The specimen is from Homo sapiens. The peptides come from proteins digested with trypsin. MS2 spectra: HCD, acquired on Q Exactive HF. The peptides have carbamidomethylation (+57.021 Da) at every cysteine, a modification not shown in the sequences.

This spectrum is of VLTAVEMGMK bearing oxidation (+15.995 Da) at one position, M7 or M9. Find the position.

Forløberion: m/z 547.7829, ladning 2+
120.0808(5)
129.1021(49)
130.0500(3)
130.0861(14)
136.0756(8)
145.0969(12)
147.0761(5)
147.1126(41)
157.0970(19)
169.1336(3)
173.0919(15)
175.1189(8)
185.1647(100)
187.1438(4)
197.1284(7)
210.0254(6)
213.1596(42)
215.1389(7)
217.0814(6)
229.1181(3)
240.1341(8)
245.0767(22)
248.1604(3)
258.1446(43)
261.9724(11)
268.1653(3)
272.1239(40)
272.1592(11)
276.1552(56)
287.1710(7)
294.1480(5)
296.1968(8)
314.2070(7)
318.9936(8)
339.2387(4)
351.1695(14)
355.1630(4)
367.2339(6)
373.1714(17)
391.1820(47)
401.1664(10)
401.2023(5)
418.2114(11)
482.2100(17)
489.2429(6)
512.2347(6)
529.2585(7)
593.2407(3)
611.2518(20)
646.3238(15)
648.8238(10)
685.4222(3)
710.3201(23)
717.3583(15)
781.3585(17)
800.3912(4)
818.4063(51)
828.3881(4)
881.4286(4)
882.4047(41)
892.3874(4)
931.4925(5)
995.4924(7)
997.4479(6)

Localized to M9: VLTAVEMGM(ox)K. With the modification on M9 there is a fit to y2 at 294.1480 and y3 at 351.1695; with it on M7 there is not.

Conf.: 0.99
Peak identities: {"129.1021": "y1-H2O", "130.0861": "y1-NH3", "145.0969": "TA-CO internal", "147.1126": "y1", "173.0919": "TA internal", "185.1647": "a2", "187.1438": "LT-CO internal", "197.1284": "LT-H2O internal", "213.1596": "b2", "215.1389": "LT internal", "229.1181": "VE internal", "272.1592": "TAV internal", "287.1710": "y3-CH4SO", "294.1480": "y2", "296.1968": "b3-H2O", "314.2070": "b3", "351.1695": "y3", "367.2339": "b4-H2O", "391.1820": "y7^2+", "401.2023": "TAVE internal", "418.2114": "y4-CH4SO", "482.2100": "y4", "489.2429": "y9-H2O^2+", "593.2407": "y5-H2O", "611.2518": "y5", "646.3238": "y6-CH4SO", "710.3201": "y6", "717.3583": "y7-CH4SO", "781.3585": "y7", "818.4063": "y8-CH4SO", "882.4047": "y8", "931.4925": "y9-CH4SO", "995.4924": "y9"}